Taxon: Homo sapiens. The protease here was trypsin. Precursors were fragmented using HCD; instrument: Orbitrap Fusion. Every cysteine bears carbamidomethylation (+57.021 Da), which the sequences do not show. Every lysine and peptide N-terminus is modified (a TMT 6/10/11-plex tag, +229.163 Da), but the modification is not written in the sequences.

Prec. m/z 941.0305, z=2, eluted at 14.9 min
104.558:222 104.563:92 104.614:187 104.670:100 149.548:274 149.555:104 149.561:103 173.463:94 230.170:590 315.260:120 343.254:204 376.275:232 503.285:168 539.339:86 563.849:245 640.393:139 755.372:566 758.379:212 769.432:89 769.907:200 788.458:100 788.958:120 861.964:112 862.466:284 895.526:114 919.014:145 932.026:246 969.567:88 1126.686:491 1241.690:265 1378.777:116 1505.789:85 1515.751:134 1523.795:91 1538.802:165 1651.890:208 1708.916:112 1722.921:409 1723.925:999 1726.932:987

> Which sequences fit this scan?
LCHDKETYK
Match probability: 0.99

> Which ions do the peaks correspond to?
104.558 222 unknown
104.563 92 unknown
104.614 187 unknown
104.670 100 unknown
149.548 274 unknown
149.555 104 unknown
149.561 103 unknown
173.463 94 unknown
230.170 590 cleaved tag
315.260 120 a1
343.254 204 b1
376.275 232 y1
503.285 168 b2
539.339 86 y2
563.849 245 y5 2+
640.393 139 y3
755.372 566 b4
758.379 212 unknown
769.432 89 y4
769.907 200 y8 2+
788.458 100 unknown
788.958 120 unknown
861.964 112 unknown
862.466 284 unknown
895.526 114 unknown
919.014 145 unknown
932.026 246 parent-H2O 2+
969.567 88 unknown
1126.686 491 y5
1241.690 265 unknown
1378.777 116 y7
1505.789 85 b8
1515.751 134 unknown
1523.795 91 unknown
1538.802 165 y8
1651.890 208 unknown
1708.916 112 unknown
1722.921 409 unknown
1723.925 999 unknown
1726.932 987 unknown